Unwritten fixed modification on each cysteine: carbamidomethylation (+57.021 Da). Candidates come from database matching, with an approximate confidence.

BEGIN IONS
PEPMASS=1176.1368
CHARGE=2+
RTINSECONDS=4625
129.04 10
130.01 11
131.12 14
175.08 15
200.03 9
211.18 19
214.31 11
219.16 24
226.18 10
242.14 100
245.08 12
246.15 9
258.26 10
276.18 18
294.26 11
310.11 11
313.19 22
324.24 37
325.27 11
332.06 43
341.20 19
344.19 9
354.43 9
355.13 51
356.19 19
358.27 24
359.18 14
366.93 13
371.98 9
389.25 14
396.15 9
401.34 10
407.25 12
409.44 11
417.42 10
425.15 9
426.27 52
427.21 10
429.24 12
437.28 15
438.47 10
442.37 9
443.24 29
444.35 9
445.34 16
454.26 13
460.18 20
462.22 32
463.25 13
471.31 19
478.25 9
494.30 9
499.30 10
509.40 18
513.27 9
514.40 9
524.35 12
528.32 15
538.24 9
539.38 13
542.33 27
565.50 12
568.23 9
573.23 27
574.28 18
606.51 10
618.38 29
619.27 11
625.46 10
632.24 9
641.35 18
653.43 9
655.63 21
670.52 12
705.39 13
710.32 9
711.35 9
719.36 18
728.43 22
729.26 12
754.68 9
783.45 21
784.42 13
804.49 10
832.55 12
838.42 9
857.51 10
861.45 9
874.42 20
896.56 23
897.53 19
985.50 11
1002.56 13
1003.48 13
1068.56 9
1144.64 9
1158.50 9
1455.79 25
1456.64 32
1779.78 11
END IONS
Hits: {"LQLAM[Oxidation]PLLPQEVQQQGVSVEK": "confident"}
Mods: oxidation on M5
Formula: C103H175N27O33S
Calculated monoisotopic mass: 2350.2566 Da
Precursor mass error: +1.0 ppm
Intensity explained: 31%
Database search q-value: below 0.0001
Precursor neutral mass: 2350.259 Da
Annotated peaks:
y1-H2O+	129.04
b2+	242.14
y2+	276.18
b3+	355.13
b4+	426.27
b4+ isotope	427.21
y4+	462.22
y4+ isotope	463.25
b5+	573.23
y6+	618.38
y6+ isotope	619.27
y7-H2O+ or y13++	728.43
b7+	783.45
b7+ isotope	784.42
y8+	874.42
b8+	896.56
y9-NH3+	985.50
y9+	1002.56
y13+	1455.79

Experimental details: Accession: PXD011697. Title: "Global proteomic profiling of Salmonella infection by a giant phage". Biological source: Salmonella phage SPN3US. Conditions of this sample: material: cells; medium: M9CA medium with glucose. The proteins had been digested by trypsin. The spectra were recorded on Orbitrap Fusion Lumos. Low-resolution MS/MS; allow 0.5 m/z on fragment masses.